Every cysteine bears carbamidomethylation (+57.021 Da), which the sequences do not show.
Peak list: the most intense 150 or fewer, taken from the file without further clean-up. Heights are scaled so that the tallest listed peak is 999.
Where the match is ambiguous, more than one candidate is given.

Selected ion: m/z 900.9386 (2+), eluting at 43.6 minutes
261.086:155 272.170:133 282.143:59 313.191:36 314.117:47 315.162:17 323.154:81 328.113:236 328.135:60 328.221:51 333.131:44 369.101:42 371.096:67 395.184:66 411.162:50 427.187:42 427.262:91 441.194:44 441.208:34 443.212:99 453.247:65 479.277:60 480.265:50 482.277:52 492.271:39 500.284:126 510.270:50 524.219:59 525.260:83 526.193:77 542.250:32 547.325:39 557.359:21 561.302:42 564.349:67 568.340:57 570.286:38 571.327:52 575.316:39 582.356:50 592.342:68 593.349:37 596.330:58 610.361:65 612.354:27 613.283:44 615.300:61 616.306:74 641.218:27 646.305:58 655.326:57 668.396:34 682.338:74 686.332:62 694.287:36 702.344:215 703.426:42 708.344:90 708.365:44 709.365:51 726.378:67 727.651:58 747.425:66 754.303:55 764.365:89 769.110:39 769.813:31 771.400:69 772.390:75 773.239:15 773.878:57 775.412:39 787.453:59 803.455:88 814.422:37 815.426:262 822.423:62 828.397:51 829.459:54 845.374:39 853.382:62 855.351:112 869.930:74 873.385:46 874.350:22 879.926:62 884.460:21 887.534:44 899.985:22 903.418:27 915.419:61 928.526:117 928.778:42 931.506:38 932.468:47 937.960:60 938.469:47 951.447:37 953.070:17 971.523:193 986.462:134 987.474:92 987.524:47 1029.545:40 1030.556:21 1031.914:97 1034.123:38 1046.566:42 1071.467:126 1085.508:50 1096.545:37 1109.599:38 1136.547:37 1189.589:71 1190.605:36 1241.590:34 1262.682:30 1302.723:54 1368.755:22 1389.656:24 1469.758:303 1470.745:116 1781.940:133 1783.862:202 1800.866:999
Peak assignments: 261.086 b2; 272.170 y2; 314.117 b3-18; 328.113 PDD internal; 328.221 LTI internal; 411.162 b4-18; 482.277 y4-18; 500.284 y4; 526.193 b5-18; 542.250 PDDLT internal; 615.300 y5; 641.218 b6-18; 655.326 PDDLTI internal; 702.344 y6; 726.378 y13-18^2+; 754.303 b7-18; 815.426 y7; 855.351 b8-18; 928.526 y8; 986.462 b9; 987.474 b9 iso1; 1029.545 y9; 1030.556 y9 iso1; 1469.758 y13; 1800.866 precursor
Peptide matches:
  EMAPDDLTILSDDLPR, probability 99%
Formula: C76H125N19O29S | Bonds covered: 9 of 15 | Protein: Transcriptional regulator CztR (cztR, A0A0H3CDL3) | Position in protein: 238-253 | Neutral mass: 1799.863 Da | Order taken from the database: E1-M2, P4-L7, D13-L14, P15-R16

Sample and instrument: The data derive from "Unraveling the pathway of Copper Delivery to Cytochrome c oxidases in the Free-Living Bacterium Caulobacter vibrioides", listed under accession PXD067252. The specimen is from Caulobacter vibrioides NA1000. Recorded for this sample: strain: NA1000; material: whole cells. Digestion protease: trypsin. Instrument of acquisition: timsTOF Pro.